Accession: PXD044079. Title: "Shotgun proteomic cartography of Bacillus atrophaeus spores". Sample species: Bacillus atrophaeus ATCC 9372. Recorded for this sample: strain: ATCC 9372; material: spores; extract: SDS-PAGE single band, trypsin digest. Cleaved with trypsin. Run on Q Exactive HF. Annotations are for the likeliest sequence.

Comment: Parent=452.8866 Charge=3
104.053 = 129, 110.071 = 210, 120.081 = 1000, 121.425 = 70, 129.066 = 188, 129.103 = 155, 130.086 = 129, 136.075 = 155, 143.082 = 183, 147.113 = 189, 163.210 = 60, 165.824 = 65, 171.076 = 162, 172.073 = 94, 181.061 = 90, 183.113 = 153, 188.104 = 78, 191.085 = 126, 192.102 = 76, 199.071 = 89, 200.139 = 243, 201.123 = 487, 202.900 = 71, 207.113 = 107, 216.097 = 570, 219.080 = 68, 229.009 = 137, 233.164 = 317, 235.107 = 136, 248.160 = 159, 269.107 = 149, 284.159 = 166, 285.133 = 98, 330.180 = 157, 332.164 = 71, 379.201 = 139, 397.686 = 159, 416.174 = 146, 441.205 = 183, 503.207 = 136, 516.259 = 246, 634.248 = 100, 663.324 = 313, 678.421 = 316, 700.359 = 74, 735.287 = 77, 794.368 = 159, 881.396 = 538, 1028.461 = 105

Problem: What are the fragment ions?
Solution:
147.113,y1
248.160,y2
379.201,y3
516.259,y4
663.324,y5
332.164,y5²⁺
794.368,y6
397.686,y6²⁺
881.396,y7
441.205,y7²⁺
1028.461,y8
216.097,b2
129.103,y1-H2O
130.086,y1-NH3
199.071,b2-NH3
188.104,a2
191.085,int. SM-CO
207.113,int. FS-CO
219.080,int. SM
235.107,int. FS
269.107,int. HM
285.133,int. FH
416.174,int. MFH
503.207,int. SMFH
104.053,Imm-M
110.071,Imm-H
120.081,Imm-F

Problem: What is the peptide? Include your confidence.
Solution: TNLFSMFHMTK (almost certain)

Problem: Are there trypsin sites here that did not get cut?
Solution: Missed cleavages: none.

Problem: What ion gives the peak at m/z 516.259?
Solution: The identity of the m/z 516.259 peak is y4: the last 4 residues (HMTK), charge 1+.

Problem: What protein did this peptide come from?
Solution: NAD(P)-dependent dehydrogenase (BATR1942_02325, A0ABM5LUN3), residues 154 to 164.

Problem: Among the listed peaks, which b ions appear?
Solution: b2.